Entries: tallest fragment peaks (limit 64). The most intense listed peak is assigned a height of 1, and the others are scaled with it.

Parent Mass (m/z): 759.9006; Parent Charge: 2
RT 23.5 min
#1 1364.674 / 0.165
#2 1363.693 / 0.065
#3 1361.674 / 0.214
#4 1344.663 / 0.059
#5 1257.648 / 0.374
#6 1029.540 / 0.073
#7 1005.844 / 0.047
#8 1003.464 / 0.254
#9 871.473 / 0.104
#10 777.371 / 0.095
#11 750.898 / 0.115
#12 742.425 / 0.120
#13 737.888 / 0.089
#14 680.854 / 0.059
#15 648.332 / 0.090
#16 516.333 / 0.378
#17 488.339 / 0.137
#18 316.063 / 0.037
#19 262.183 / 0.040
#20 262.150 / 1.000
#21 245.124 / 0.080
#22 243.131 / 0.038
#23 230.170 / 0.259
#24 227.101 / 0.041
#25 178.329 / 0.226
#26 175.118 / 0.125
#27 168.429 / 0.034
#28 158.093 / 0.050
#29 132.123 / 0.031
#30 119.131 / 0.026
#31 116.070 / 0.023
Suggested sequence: TGK[+229.1629]PEEASLDSR (confidence 0.99)
Modifications: a TMT 6/10/11-plex tag on K3
Molecular formula: C60[13C]4H108N17[15N]O24
Explained intensity: 74%
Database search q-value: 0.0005
Fragment matches: 262.15 -> y2; 516.33 -> b3; 1257.65 -> b10; 230.17 -> whole tag; 1003.46 -> y9; 488.34 -> a3; 175.12 -> y1; 742.43 -> b5; 750.90 -> precursor-H2O^2; 871.47 -> b6; 777.37 -> y7; 648.33 -> y6; 245.12 -> y2-NH3; 1029.54 -> b8; 158.09 -> y1-NH3; 227.10 -> internal PE

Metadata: This one is from Homo sapiens. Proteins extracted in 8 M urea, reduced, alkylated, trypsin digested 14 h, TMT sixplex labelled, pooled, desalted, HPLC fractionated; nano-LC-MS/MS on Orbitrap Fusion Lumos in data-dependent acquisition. Sample conditions: material: cultured cells. Digested with trypsin. Instrument: Orbitrap Fusion Lumos; fragmentation: HCD.